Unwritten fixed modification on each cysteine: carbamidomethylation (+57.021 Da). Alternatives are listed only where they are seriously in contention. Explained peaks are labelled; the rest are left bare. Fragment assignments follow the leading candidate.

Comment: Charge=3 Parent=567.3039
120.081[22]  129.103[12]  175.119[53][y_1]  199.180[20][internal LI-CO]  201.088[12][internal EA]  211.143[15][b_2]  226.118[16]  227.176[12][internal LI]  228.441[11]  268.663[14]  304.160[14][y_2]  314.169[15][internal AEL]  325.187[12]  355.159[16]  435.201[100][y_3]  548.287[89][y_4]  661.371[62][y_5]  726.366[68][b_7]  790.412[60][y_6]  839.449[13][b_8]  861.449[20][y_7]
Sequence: LPVSEAELAELIMER (0.99)
Calculated monoisotopic mass: 1698.8862 Da; Mass error: +2.1 ppm; Share of listed intensity explained: 84%; Bond coverage: 9 of 14; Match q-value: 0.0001; Protein match: TIGR04552 family protein (MXAN_4858, Q1D2V7); Taxon: Myxococcus xanthus; Observed mass: 1698.890 Da; Residues the ladder does not order: L1-P2, V3-E7

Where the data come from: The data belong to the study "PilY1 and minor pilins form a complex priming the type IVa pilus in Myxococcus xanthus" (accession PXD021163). The material is from Myxococcus xanthus DK 1622. Recorded for this sample: strain: DK1622 derivative. Proteins were subjected to digestion with trypsin. The spectra were recorded on Q Exactive.